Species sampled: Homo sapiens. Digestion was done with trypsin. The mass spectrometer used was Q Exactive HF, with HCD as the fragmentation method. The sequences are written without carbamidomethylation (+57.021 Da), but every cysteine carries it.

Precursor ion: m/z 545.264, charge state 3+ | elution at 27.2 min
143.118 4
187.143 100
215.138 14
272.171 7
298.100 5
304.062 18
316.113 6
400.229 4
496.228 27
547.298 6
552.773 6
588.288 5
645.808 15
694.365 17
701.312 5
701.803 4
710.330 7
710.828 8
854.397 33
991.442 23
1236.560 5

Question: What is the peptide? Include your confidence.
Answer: TLEDALHCFFQPR
Assignment confidence: firm, 99%

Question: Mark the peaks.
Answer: 187.143 = a2 | 215.138 = b2 | 272.171 = y2 | 298.100 = internal EDA-H2O | 316.113 = internal EDA | 400.229 = y3 | 496.228 = y7++ | 547.298 = y4 | 552.773 = y8++ | 588.288 = y9++ | 645.808 = y10++ | 694.365 = y5 | 701.312 = y11-H2O++ | 701.803 = y11-NH3++ | 710.330 = y11++ | 710.828 = y11++ 13C | 854.397 = y6 | 991.442 = y7

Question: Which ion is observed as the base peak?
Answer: At m/z 187.143 the ion is a2, which denotes the first 2 residues (TL), charge 1+, minus CO.